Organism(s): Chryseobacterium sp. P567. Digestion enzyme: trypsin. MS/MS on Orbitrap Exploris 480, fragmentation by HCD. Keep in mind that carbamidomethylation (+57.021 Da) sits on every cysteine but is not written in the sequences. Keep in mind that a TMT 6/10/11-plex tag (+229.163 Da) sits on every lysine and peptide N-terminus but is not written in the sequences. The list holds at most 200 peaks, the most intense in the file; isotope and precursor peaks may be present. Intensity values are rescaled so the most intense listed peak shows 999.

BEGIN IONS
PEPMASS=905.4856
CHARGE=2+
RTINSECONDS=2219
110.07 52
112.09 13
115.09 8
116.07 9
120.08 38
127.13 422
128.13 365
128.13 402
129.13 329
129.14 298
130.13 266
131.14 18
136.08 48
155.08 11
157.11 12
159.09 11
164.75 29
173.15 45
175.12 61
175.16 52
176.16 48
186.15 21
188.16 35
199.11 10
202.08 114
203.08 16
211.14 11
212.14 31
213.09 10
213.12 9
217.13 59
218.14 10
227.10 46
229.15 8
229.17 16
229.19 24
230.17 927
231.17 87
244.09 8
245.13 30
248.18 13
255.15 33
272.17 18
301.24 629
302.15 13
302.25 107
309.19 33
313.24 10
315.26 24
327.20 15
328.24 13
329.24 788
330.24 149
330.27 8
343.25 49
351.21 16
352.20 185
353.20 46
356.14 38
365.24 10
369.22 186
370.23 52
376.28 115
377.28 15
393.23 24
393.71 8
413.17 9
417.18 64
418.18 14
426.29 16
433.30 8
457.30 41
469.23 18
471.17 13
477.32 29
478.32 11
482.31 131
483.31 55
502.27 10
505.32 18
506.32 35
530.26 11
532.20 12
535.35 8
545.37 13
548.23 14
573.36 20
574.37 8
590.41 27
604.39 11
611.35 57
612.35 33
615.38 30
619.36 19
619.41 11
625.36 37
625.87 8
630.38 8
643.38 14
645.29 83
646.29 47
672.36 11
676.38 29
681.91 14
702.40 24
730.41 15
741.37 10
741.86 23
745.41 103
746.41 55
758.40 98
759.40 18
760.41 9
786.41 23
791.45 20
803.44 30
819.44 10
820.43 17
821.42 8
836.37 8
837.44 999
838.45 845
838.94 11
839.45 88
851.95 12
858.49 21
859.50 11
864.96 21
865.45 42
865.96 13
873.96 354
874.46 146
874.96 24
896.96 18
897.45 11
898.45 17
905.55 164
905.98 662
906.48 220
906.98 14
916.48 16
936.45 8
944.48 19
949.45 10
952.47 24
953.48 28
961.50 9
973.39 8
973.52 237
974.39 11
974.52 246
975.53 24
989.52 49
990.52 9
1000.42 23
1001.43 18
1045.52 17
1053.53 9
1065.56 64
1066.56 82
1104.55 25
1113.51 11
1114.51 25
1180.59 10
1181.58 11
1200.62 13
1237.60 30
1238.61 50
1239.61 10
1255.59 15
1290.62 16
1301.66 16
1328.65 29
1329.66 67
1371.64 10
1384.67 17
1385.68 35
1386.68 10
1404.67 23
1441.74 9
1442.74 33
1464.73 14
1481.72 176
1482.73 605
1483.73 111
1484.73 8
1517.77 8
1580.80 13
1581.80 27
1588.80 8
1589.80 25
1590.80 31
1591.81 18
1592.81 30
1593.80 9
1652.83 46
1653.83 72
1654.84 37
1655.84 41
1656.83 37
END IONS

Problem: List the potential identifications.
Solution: VPFGDIDPEEIPPR
Match confidence: 99%

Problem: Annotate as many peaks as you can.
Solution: 112.09 imm. R-NH3, 120.08 imm. F, 127.13 tag reporter, 128.13 tag reporter, 128.13 tag reporter, 129.13 tag reporter, 129.14 tag reporter, 130.13 tag reporter, 131.14 tag reporter, 157.11 y1-H2O, 175.12 y1, 199.11 internal PE-CO, 211.14 internal IP, 213.09 internal DP, 217.13 internal PF-CO, 218.14 internal PF-CO isotope, 227.10 internal PE, 230.17 whole tag, 231.17 whole tag isotope, 245.13 internal PF, 255.15 y2-NH3, 272.17 y2, 301.24 a1, 302.15 internal PFG, 302.25 a1 isotope, 329.24 b1, 330.24 b1 isotope, 351.21 y3-H2O, 352.20 y3-NH3, 353.20 y3-NH3 isotope, 356.14 internal PEE, 369.22 y3, 370.23 y3 isotope, 417.18 internal PFGD, 418.18 internal PFGD isotope, 426.29 b2, 469.23 internal PEEI, 471.17 internal DPEE, 482.31 y4, 483.31 y4 isotope, 530.26 internal PFGDI, 545.37 a3, 573.36 b3, 574.37 b3 isotope, 611.35 y5, 612.35 y5 isotope, 630.38 b4, 645.29 internal PFGDID, 646.29 internal PFGDID isotope, 745.41 b5, 746.41 b5 isotope, 819.44 y7-H2O, 837.44 y7, 838.45 y7 isotope, 839.45 y7 2nd isotope, 858.49 b6, 859.50 b6 isotope, 896.96 p-NH3 2+, 952.47 y8, 953.48 y8 isotope, 973.52 b7, 974.52 b7 isotope, 975.53 b7 2nd isotope, 1065.56 y9, 1066.56 y9 isotope, 1180.59 y10, 1181.58 y10 isotope, 1237.60 y11, 1328.65 b10, 1384.67 y12, 1441.74 b11, 1481.72 y13